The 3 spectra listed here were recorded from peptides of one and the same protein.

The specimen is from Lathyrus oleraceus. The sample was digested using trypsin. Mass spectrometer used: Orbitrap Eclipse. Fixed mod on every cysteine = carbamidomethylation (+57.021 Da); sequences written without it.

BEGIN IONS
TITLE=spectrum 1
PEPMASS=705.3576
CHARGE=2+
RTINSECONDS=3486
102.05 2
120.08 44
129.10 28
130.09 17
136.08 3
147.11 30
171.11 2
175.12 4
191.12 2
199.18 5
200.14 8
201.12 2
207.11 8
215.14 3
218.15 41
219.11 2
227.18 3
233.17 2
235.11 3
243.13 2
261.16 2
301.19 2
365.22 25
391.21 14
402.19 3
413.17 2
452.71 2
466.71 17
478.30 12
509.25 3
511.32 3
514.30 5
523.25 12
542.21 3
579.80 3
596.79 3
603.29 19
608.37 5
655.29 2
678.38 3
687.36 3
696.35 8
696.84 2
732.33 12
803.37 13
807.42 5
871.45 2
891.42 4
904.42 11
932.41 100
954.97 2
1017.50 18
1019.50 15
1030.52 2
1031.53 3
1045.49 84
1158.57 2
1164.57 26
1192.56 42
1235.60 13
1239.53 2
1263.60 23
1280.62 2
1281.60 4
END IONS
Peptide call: SFRPDEAELFAK
Certainty: secure, 99%
Annotated peaks:
mz,ion
102.05,Imm-E
120.08,Imm-F
129.10,y1-18
130.09,y1-17
147.11,y1
191.12,FA-28 internal
200.14,y2-18
201.12,y2-17
207.11,a2
215.14,EL-28 internal
218.15,y2
219.11,FA internal
233.17,LF-28 internal
235.11,b2
243.13,EL internal
261.16,LF internal
365.22,y3
391.21,b3
402.19,b7(2+)
413.17,PDEA internal
466.71,b8(2+)
478.30,y4
523.25,b9(2+)
542.21,PDEAE internal
579.80,y10-17(2+)
596.79,b10(2+)
603.29,b5
655.29,PDEAEL internal
678.38,y6
696.35,precursor-18(2+)
696.84,precursor-17(2+)
732.33,b6
803.37,b7
807.42,y7
904.42,a8
932.41,b8
1017.50,a9
1019.50,y9
1045.49,b9
1164.57,a10
1192.56,b10
1235.60,a11
1263.60,b11

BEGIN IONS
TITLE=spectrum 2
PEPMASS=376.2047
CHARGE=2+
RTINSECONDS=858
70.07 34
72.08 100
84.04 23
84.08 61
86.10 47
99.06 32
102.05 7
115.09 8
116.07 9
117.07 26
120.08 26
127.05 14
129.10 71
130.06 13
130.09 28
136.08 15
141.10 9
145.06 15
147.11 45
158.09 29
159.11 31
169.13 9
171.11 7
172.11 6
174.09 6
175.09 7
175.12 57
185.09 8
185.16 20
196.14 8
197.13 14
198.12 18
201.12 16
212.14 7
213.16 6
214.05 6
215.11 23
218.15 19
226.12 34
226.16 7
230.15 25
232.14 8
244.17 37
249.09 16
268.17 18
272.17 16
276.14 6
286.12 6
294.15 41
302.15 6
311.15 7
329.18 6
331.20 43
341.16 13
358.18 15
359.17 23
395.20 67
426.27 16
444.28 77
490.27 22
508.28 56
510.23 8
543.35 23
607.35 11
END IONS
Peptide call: GSVLTM(+15.99)K
Certainty: secure, 99%
Annotated peaks:
mz,ion
72.08,Imm-V
84.08,Imm-K-17
86.10,Imm-L/I
117.07,a2
127.05,b2-18
129.10,y1-18
130.09,y1-17
145.06,b2
147.11,y1
226.12,b3-18
230.15,y2-64
276.14,y2-18
294.15,y2
331.20,y3-64
395.20,y3
444.28,y4-64
490.27,y4-18
508.28,y4
543.35,y5-64
607.35,y5

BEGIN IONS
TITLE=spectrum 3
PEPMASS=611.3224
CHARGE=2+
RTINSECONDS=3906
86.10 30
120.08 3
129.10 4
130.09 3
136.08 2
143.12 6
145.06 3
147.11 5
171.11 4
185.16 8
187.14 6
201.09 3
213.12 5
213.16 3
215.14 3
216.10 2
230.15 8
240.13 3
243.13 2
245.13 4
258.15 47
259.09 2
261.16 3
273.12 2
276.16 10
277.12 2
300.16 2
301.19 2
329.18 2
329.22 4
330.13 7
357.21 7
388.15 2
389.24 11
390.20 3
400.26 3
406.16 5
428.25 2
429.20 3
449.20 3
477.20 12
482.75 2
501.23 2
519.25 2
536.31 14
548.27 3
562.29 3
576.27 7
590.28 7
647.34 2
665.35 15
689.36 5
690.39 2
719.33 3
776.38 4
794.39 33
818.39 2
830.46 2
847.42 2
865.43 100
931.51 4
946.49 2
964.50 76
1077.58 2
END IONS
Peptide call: SGIVAEEFIEK
Certainty: secure, 99%
Annotated peaks:
mz,ion
86.10,Imm-L/I
120.08,Imm-F
129.10,y1-18
130.09,y1-17
143.12,GI-28 internal
145.06,b2
147.11,y1
171.11,GI internal
185.16,IV-28 internal
201.09,AE internal
213.16,IV internal
215.14,IE-28 internal
230.15,a3
240.13,b3-18
243.13,IE internal
258.15,b3
259.09,EE internal
261.16,FI internal
276.16,y2
277.12,EF internal
300.16,VAE internal
329.22,a4
330.13,AEE internal
357.21,b4
388.15,EEF-18 internal
389.24,y3
390.20,EFI internal
400.26,a5
406.16,EEF internal
428.25,b5
429.20,VAEE internal
477.20,AEEF internal
482.75,y8(2+)
519.25,EEFI internal
536.31,y4
647.34,y5-18
665.35,y5
776.38,y6-18
794.39,y6
847.42,y7-18
865.43,y7
946.49,b9
964.50,y8
1077.58,y9

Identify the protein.
Peptidase S49 domain-containing protein (KIW84_010733, A0A9D4YPC1, Pisum sativum).

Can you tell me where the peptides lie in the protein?
GSVLTMK (129-135), SGIVAEEFIEK (401-411), SFRPDEAELFAK (525-536).

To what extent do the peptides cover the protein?
The coverage comes to 30 of 680 residues, or 4%.